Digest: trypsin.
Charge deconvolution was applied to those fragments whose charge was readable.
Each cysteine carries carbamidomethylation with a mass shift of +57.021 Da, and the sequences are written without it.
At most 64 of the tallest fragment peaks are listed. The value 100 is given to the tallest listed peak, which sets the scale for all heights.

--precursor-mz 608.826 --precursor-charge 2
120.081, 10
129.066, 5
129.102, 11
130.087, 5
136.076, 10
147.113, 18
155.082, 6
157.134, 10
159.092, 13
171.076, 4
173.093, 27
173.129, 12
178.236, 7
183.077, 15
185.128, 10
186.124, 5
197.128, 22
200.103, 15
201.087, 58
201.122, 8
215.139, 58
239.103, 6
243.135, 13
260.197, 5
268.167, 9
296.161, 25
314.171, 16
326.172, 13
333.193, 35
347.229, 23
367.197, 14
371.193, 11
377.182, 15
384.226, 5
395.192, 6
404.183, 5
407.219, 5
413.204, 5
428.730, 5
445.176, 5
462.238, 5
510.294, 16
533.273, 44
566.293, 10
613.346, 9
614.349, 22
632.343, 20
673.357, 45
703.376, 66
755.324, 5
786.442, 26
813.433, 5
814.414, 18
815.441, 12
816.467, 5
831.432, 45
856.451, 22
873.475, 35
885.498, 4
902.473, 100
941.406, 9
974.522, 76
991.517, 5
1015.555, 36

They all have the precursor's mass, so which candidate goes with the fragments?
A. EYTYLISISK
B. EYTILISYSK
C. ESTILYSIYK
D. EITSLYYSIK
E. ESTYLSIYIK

EITSLYYSIK, listed as D. b and y ions that find a matching peak: 2 for A, 1 for B, 4 for C, 9 for D and 2 for E.

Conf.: 99%
Peaks accounted for: y1 147.11, y2 260.20, y3 347.23, y4 510.29, y5 673.36, y6 786.44, y7 873.48, y8 974.52, b2 243.14, y1-H2O 129.10, y1-NH3 130.09, y7-NH3 856.45, y7-NH3^2 428.73, b3-H2O 326.17, b4-H2O 413.20, a2 215.14, Imm-Y 136.08
Probable co-eluting peptide: EAIAQAVAEWK/2 at m/z 608.32, with b2 201.09, b3 314.17, y2 333.19, y3 462.24, y4 533.27, y5 632.34, y6 703.38, y8 902.47, y9 1015.56